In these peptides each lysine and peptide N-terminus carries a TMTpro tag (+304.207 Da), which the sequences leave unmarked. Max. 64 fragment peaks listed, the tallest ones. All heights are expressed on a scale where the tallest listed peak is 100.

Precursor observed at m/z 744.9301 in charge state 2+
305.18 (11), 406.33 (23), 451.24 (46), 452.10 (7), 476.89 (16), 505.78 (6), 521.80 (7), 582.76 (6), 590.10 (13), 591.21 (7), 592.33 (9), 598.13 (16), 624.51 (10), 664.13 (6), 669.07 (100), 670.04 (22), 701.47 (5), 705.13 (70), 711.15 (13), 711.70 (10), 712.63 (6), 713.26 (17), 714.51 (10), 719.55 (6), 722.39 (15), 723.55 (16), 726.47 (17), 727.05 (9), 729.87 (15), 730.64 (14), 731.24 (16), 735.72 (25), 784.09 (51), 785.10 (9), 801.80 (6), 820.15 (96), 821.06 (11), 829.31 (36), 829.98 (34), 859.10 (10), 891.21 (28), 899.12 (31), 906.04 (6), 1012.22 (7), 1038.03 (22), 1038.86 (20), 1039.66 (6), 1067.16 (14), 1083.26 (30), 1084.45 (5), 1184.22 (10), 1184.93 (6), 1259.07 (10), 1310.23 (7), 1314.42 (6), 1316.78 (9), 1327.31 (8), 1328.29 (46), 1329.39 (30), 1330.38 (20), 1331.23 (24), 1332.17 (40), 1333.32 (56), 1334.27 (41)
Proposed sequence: TALDDAFK
Probability correct: 0.99
Modifications: only the fixed ones
Elemental formula: C55[13C]14H111N11[15N]4O20
Calculated monoisotopic mass: 1487.8481 Da
Mass error: -1.6 ppm
Explained intensity: 45%
Backbone bonds with an ion: 7 of 7
Matched peaks:
m/z 451.24: y1
m/z 452.10: y1 isotope
m/z 476.89: b2
m/z 590.10: b3
m/z 598.13: y2
m/z 669.07: y3
m/z 670.04: y3 isotope
m/z 705.13: b4
m/z 735.72: prec-H2O++
m/z 784.09: y4
m/z 785.10: y4 isotope
m/z 820.15: b5
m/z 821.06: b5 isotope
m/z 891.21: b6
m/z 899.12: y5
m/z 1012.22: y6
m/z 1083.26: y7
m/z 1084.45: y7 isotope

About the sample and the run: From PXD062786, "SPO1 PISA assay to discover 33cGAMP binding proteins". Organism(s): Bacillus phage SPO1. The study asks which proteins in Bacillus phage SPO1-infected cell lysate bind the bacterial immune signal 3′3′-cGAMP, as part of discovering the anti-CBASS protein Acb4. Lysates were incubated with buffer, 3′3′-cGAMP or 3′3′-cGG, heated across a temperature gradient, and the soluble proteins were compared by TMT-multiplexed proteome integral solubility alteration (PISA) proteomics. Sample conditions: material: phage-infected cell lysate; extract: soluble protein after heat treatment (PISA); multiplexed conditions: buffer control, 3′3′-cGAMP 200 µM, 3′3′-cGG 200 µM; heat gradient 48–58 °C. The enzyme used for digestion was trypsin. Instrument: Orbitrap Eclipse (fragmentation by CID). Fragment masses are of low resolution, good to about 0.5 m/z.